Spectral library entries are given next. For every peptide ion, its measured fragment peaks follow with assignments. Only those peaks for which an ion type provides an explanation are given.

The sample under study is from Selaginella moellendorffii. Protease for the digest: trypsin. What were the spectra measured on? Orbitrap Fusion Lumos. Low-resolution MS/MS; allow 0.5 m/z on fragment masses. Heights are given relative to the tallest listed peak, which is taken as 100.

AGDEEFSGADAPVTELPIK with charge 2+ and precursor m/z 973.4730
357.4|16% y3
700.6|29% y6
701.6|14% y6 isotope
736.5|14% b7
846.6|22% b9-H2O
864.5|30% b9
865.5|16% b9 isotope
896.8|100% y8
897.8|57% y8 isotope
1032.7|28% b11-H2O
1033.6|21% b11-H2O isotope
1050.6|39% b11
1051.7|17% b11 isotope
1082.8|86% y10
1083.8|46% y10 isotope
1154.0|33% y11
1154.9|19% y11 isotope
1210.9|69% y12
1211.9|52% y12 isotope
1246.7|21% b13
1298.0|76% y13
1299.0|57% y13 isotope
1445.1|36% y14
1446.1|27% y14 isotope
1590.0|35% b16
1591.0|26% b16 isotope
Estimated probability: 99%

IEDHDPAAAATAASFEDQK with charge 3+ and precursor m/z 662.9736
390.3|23% y3
496.6|20% b10^2
519.4|19% y4
547.0|41% b11^2
573.5|98% b12-H2O^2
582.6|57% b12^2 or y17^3
618.0|83% b13^2
641.0|32% y13^2
726.2|28% b15-H2O^2
753.5|79% y6
754.5|27% y6 isotope
799.7|83% b16^2
824.6|100% y7
825.5|35% y7 isotope
848.2|46% b17-H2O^2
849.7|20% b8
857.2|26% b17^2
895.7|23% y8
920.8|40% b18^2 or b9
996.7|19% y9
Estimated probability: 99%

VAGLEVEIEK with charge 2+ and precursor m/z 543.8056
313.3|17% a4
341.4|19% b4
470.5|21% b5
518.4|26% y4
617.5|36% y5
618.5|12% y5 isotope
698.7|10% b7
746.5|80% y6
747.6|29% y6 isotope
859.7|10% y7
916.7|100% y8
917.7|51% y8 isotope
987.8|18% y9
988.9|10% y9 isotope
Estimated probability: 99%